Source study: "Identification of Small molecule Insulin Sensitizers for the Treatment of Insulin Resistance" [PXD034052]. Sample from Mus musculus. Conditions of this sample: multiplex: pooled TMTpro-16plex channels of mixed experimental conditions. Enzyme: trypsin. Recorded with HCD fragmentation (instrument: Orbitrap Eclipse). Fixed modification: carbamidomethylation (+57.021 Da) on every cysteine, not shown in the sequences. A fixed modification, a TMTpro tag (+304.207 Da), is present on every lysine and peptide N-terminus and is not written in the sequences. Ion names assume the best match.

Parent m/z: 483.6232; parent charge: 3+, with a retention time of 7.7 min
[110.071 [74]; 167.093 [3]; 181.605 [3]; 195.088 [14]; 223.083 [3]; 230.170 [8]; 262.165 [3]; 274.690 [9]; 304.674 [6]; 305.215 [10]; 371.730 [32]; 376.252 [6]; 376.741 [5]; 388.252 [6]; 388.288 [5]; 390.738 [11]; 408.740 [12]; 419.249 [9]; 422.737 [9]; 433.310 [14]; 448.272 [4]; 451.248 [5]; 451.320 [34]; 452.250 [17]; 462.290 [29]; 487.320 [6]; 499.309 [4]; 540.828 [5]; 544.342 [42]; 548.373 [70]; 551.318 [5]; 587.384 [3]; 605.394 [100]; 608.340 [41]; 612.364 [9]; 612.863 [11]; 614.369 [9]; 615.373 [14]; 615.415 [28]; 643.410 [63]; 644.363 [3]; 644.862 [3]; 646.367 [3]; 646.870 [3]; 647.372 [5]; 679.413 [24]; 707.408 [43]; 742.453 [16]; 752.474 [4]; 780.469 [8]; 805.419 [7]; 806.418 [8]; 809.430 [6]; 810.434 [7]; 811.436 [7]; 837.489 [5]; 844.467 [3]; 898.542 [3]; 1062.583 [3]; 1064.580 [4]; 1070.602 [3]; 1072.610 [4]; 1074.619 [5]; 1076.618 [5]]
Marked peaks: 451.32 = y1 +K, 548.37 = y2 +P, 274.69 = y2^2, 605.39 = y3 +G, 742.45 = y4 +H, 371.73 = y4^2, 898.54 = y6 +GV, 499.31 = y7^2 +V, 452.25 = b1 +M[Oxidation], 551.32 = b2 +V, 608.34 = b3 +G, 707.41 = b4 +V, 844.47 = b5 +H, 422.74 = b5^2, 451.25 = b6^2 +G, 433.31 = y1-H2O, 587.38 = y3-H2O, 487.32 = b2-CH4SO, 544.34 = b3-CH4SO, 643.41 = b4-CH4SO, 780.47 = b5-CH4SO, 837.49 = b6-CH4SO, 679.41 = a4, 462.29 = parent-CH4SO^3, 167.09 = internal HG-CO, 195.09 = internal HG, 110.07 = imm. H, 305.22 = intact tag
Rank 1: M[Oxidation]VGVHGPK [99%]
Mods: oxidation on M1
Molecular formula: C52[13C]14H111N13[15N]4O16S
Precursor error: +0.8 ppm
Backbone bonds with an ion: 7 of 7
Protein's organism: Mus musculus
Precursor neutral mass: 1447.848 Da